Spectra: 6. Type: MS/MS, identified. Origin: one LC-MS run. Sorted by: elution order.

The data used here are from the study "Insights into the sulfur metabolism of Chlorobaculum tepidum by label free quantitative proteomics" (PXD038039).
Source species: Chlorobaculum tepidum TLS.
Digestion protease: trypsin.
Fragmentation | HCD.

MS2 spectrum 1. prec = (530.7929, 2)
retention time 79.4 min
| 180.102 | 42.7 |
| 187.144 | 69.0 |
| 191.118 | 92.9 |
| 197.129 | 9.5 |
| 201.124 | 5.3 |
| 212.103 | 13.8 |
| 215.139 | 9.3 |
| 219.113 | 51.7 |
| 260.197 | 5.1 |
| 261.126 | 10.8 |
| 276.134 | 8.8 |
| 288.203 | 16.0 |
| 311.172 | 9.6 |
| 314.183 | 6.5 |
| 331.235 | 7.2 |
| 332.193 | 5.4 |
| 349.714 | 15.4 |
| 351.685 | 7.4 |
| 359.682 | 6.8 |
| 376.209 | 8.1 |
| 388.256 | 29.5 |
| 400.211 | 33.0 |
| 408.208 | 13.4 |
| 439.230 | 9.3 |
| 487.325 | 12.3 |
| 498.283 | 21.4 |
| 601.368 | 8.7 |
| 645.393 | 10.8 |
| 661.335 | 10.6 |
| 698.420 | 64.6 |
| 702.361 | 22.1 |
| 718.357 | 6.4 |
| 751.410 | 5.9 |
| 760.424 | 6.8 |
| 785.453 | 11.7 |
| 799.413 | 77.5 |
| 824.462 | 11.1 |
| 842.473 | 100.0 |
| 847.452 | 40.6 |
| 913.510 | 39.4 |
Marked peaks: y2+ 260.197; y3+ 331.235; y4+ 388.256; y5+ 487.325; y6+ 601.368; y7+ 698.420; y7++ 349.714; y8+ 785.453; y9+ 842.473; y10+ 913.510; b2+ 219.113; b3+ 276.134; y9-H2O+ 824.462; a2+ 191.118; PN internal 212.103; PNV internal 311.172; PNVGA internal 439.230
Matches:
* FAGSPNVGALK - 99%
Mods: none | Calculated mass: 1059.5713 Da | Intensity explained: 52% | Organism: Chlorobaculum tepidum
Probable second peptide in the scan: TLSDISLQGK (2+, m/z 531.30): b2+ 215.139; y3+ 332.193; y6+ 645.393; y7+ 760.424; y8+ 847.452

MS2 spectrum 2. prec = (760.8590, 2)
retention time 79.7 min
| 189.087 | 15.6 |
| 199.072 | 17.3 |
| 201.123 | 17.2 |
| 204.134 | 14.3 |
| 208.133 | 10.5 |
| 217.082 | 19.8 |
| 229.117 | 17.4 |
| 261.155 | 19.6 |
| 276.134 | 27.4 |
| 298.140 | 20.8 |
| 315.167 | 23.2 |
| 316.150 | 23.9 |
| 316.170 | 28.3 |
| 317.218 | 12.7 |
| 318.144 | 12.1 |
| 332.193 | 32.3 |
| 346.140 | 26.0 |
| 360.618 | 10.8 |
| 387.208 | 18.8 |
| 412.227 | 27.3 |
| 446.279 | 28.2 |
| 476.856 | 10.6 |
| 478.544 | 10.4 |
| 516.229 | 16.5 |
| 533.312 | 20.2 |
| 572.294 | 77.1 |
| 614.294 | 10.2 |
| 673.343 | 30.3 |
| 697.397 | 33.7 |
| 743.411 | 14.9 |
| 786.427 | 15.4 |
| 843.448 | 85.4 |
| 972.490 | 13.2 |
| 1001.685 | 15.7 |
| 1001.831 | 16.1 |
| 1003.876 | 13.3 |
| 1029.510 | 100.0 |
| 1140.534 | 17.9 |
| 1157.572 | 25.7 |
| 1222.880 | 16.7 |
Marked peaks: y4+ 572.294; y5+ 673.343; y6+ 786.427; y7+ 843.448; y8+ 972.490; y9+ 1029.510; y10+ 1157.572; b2+ 217.082; y10-NH3+ 1140.534; b2-H2O+ 199.072; b3-H2O+ 346.140; a2+ 189.087; FQ internal 276.134
Matches:
* DTFQGEGLTPYHR - 99%
Mods: none | Calculated mass: 1519.7056 Da | Intensity explained: 49% | Organism: Chlorobaculum tepidum

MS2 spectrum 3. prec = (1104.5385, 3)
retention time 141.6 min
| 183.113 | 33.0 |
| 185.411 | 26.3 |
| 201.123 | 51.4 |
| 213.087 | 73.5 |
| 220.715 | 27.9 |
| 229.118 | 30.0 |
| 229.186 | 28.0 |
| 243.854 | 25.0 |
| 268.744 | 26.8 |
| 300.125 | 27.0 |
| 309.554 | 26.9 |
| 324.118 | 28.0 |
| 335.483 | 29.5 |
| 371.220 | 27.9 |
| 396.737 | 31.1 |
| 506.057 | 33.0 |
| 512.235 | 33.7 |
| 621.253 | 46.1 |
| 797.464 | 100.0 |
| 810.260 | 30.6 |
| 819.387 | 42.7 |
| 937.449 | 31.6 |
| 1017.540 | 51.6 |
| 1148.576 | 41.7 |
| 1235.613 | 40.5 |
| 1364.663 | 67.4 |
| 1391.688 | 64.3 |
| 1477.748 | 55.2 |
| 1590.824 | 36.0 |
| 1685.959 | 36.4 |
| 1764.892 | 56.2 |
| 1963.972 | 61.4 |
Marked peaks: y7+ 797.464; y9+ 1017.540; y10+ 1148.576; y11+ 1235.613; y12+ 1364.663; y13+ 1477.748; y14+ 1590.824; y16+ 1764.892; y18+ 1963.972; y26++ 1391.688; b2+ 229.118; b5-H2O+ 512.235; a2+ 201.123; PASSYD internal 621.253
Matches:
* EVETAPASSYDVVAQSSILESMGYPAQTKPR - 90%
Mods: none | Calculated mass: 3310.6027 Da | Intensity explained: 56% | Organism: Chlorobaculum tepidum

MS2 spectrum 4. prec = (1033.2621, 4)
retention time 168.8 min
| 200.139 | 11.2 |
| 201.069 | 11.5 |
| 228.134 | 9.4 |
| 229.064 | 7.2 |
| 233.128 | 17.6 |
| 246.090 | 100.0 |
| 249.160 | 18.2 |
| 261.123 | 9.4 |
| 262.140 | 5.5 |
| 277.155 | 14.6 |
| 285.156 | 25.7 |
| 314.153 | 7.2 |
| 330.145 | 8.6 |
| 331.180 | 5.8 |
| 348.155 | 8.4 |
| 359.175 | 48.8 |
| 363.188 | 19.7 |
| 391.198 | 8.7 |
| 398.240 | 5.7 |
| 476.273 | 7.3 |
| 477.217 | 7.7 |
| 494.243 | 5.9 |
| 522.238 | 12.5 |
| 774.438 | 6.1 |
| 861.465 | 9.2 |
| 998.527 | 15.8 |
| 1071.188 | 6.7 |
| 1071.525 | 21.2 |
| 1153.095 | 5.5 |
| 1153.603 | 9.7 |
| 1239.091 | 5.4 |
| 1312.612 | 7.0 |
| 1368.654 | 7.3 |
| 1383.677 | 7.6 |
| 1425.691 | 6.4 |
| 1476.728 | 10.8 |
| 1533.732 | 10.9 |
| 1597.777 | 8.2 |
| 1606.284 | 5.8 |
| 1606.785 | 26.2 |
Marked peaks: y2+ 262.140; y3+ 363.188; y4+ 476.273; y7+ 774.438; y8+ 861.465; y9+ 998.527; y20++ 1153.095; y28++ 1606.284; y28+++ 1071.188; b2+ 246.090; b3+ 359.175; b4+ 522.238; y28-NH3++ 1597.777; b2-NH3+ 229.064; a3+ 331.180; a4+ 494.243; NI-CO internal 200.139; NI internal 228.134; PY-CO internal 233.128; IY-CO internal 249.160; PY internal 261.123; IY internal 277.155; IGN internal 285.156; PYS-H2O internal 330.145; PYS internal 348.155; NIY internal 391.198; IGNL internal 398.240; y28+++ isotope 1071.525; y20++ isotope 1153.603
Matches:
* MNIYIGNLPYSVTDEDLRDKFSEFGQVHSANIITDK - 90%
Mods: none | Calculated mass: 4129.0103 Da | Intensity explained: 80% | Organism: Chlorobaculum tepidum

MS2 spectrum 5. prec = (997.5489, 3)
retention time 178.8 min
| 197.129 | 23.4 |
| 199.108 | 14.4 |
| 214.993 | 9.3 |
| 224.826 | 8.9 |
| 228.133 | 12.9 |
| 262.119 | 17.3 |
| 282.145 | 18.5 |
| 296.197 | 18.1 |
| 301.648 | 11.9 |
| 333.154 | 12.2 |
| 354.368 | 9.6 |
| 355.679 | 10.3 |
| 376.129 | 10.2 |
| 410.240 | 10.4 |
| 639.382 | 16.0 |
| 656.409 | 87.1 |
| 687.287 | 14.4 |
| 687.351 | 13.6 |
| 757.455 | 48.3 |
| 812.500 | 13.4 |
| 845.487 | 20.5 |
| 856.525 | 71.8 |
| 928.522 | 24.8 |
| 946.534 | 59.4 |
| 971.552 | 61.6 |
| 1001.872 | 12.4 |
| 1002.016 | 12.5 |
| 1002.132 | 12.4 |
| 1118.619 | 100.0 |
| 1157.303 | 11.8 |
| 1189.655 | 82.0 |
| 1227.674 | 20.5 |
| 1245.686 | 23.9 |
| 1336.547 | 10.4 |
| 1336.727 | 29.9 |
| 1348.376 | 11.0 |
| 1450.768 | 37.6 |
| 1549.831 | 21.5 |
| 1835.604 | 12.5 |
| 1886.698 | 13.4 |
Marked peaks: y6+ 656.409; y7+ 757.455; y8+ 856.525; y9+ 971.552; y10+ 1118.619; y11+ 1189.655; y12+ 1336.727; y13+ 1450.768; y14+ 1549.831; b8+ 845.487; b9+ 946.534; b12+ 1245.686; y6-NH3+ 639.382; b9-H2O+ 928.522; b12-H2O+ 1227.674; PV internal 197.129; TP internal 199.108; QV internal 228.133; NF internal 262.119; PVV internal 296.197; NFA internal 333.154; PVVN internal 410.240
Matches:
* KIFGTQVATPTTPVVNFAFDVTPGTLIR - 90%
Mods: none | Calculated mass: 2989.6277 Da | Intensity explained: 79% | Organism: Chlorobaculum tepidum

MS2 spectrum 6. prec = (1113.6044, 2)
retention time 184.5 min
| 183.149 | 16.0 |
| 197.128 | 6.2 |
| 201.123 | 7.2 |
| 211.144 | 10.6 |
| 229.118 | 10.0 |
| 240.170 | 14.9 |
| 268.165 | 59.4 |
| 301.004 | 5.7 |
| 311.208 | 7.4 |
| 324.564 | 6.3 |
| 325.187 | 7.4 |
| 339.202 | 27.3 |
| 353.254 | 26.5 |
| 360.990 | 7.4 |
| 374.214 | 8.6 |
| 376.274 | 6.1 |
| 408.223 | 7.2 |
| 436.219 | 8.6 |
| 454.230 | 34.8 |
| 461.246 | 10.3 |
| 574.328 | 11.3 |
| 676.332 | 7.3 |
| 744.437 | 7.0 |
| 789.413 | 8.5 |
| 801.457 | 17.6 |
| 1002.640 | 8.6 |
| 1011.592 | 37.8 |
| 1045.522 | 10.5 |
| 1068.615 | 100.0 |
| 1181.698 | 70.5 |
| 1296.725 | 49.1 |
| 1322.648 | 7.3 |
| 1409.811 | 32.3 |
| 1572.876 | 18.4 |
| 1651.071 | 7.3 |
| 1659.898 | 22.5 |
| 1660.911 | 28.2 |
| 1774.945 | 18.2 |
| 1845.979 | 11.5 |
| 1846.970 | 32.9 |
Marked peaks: y3+ 374.214; y4+ 461.246; y5+ 574.328; y7+ 744.437; y8+ 801.457; y10+ 1011.592; y11+ 1068.615; y12+ 1181.698; y13+ 1296.725; y14+ 1409.811; y15+ 1572.876; y16+ 1659.898; y17+ 1774.945; y18+ 1845.979; b2+ 211.144; b3+ 268.165; b10+ 1045.522; a2+ 183.149; a3+ 240.170; LS internal 201.123; LD internal 229.118; GPLG internal 325.187; PGIA internal 339.202; PGIAD internal 454.230; y16+ isotope 1660.911
Matches:
* LPGIADSYLDLGPLGGLLSAQR - 90%
Mods: none | Calculated mass: 2225.2056 Da | Intensity explained: 81% | Organism: Chlorobaculum tepidum